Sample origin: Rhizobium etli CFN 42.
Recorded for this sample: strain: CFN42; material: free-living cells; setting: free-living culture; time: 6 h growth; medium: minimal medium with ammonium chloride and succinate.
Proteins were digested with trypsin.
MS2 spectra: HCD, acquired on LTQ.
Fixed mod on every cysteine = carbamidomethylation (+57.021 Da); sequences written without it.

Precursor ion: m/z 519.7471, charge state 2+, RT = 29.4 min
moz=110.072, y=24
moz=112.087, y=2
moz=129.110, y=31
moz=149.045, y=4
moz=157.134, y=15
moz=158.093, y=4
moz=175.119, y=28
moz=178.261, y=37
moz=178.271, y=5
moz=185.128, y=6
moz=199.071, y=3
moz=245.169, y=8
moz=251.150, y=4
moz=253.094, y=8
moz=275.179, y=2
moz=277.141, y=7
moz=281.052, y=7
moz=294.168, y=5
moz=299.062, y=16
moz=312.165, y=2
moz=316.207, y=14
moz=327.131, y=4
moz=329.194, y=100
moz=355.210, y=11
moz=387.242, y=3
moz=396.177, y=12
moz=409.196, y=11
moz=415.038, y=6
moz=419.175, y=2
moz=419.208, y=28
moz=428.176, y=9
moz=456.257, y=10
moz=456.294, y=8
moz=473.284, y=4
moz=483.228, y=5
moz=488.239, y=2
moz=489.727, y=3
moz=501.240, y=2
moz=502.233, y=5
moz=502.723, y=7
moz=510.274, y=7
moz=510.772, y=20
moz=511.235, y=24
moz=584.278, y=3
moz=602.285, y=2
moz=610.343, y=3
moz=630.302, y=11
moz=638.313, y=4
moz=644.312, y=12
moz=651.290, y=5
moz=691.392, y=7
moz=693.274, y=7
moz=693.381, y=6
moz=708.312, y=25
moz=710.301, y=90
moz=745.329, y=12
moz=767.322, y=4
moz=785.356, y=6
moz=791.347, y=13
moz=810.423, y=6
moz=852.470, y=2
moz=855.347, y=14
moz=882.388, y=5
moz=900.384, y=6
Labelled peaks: y1 +R at 175.12, y3 +GP at 329.19, y5 +WD at 630.30, y6 +D at 745.33, b2 +HR at 294.17, b3 +D at 409.20, b5 +WD at 710.30, b6 +G at 767.32, y1-NH3 at 158.09, y3-NH3 at 312.17, b2-NH3 at 277.14, b5-NH3 at 693.27, parent-NH3^2 at 511.24, immonium H at 110.07, immonium R-NH3 at 112.09
Peptide: HRDWDGPR
Confidence in the match: 98%
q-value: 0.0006 | Protein: Hypothetical conserved protein (RHE_CH02686, Q2K6S9) | Position in protein: 78-85 | Neutral mass: 1037.480 Da | Order not shown by the fragments: H1-R2, W4-D5